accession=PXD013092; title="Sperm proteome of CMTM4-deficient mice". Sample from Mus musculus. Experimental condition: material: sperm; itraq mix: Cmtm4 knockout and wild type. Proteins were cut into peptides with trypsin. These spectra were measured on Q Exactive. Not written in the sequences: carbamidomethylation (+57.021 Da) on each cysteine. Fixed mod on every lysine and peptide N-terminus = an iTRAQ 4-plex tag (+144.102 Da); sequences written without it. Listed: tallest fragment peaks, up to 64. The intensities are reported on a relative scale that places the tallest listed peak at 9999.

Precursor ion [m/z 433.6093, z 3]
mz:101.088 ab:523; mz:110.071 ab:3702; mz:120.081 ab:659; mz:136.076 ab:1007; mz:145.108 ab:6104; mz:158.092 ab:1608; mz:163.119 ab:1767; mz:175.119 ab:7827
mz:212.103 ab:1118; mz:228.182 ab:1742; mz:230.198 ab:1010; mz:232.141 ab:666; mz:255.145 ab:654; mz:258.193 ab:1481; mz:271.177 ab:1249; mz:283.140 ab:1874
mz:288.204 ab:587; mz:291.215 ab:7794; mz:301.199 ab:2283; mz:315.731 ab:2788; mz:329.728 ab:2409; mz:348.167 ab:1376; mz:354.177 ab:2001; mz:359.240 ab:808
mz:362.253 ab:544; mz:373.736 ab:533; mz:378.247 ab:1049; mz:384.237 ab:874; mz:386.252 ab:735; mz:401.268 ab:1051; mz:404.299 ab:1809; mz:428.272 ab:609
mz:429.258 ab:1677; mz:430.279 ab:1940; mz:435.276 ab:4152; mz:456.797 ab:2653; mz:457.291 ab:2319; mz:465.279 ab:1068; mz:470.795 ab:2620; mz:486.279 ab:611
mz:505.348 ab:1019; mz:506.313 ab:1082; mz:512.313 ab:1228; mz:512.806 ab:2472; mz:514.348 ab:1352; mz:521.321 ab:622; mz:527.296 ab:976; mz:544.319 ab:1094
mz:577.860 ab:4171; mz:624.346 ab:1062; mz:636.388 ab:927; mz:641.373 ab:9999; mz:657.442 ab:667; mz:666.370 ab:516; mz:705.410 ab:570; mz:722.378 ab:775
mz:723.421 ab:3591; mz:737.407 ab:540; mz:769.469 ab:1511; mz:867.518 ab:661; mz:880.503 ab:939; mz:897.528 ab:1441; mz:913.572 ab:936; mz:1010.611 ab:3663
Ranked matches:
  LQKPNAAIR [firm, 99%]
PTMs: only the fixed ones | Elemental formula: C52[13C]6H103N17[15N]2O14 | Monoisotopic mass: 1297.8074 Da | Error: -1.0 ppm | Matched intensity: 49% | Backbone bonds with an ion: 8 of 8 | Taxon: Mus musculus | Residues the ladder does not order: none
Assignments: 145.108 [intact tag], 158.092 [y1-NH3], 175.119 [y1], 212.103 [int(PN)], 230.198 [a1], 258.193 [b1], 271.177 [y2-NH3], 283.140 [int(PNA)], 288.204 [y2], 329.728 [b3²⁺], 354.177 [int(PNAA)], 359.240 [y3], 386.252 [b2], 430.279 [y4], 435.276 [b5²⁺], 457.291 [y7²⁺], 470.795 [b6²⁺], 506.313 [b7²⁺], 512.806 [y8-NH3²⁺], 521.321 [y8²⁺], 527.296 [y5-NH3], 544.319 [y5], 624.346 [y6-NH3], 641.373 [y6], 913.572 [y7]